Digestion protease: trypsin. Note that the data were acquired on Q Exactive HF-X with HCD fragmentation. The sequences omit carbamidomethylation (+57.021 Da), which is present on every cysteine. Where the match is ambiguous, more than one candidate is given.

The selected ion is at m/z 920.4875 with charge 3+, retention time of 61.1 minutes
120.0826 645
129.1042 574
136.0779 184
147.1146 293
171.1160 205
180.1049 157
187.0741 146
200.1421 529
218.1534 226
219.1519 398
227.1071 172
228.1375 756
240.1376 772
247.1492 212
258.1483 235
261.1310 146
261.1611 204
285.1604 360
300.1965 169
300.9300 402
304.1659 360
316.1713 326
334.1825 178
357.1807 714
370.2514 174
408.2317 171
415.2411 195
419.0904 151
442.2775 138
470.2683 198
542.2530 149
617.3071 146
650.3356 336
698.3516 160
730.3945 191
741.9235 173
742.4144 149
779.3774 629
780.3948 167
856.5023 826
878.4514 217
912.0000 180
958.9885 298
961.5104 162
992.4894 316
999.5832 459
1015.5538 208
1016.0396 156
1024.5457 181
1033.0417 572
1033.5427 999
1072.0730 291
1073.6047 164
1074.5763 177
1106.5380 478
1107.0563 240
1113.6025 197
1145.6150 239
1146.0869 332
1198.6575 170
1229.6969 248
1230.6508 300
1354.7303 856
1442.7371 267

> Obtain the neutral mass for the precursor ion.
Neutral mass = 3 × (m/z − 1.00728) = 2758.441 Da.

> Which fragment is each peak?
147.1146 y1, 261.1611 y2, 408.2317 y3, 650.3356 y5, 779.3774 y6, 878.4514 y7, 992.4894 y8, 1106.5380 y9, 958.9885 y16^2+, 1072.0730 y18^2+, 1230.6508 y21^2+, 187.0741 b2, 357.1807 b4, 470.2683 b5, 617.3071 b6, 730.3945 b7, 999.5832 b9, 129.1042 y1-18, 1198.6575 y21-64^2+, 542.2530 int PELSD, 120.0826 Imm-F

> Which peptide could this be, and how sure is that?
1. ADLGLM(+15.99)LLRPELSDLNNVENQFNK [0.99]

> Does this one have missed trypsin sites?
There are none.

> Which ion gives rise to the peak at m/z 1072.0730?
Assignment for m/z 1072.0730: y18^2+, i.e. the last 18 residues (LLRPELSDLNNVENQFNK), charge 2+.

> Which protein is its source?
Coproheme decarboxylase (hemQ, A0A1D2LJE6, Brochothrix thermosphacta), residues 68 to 91.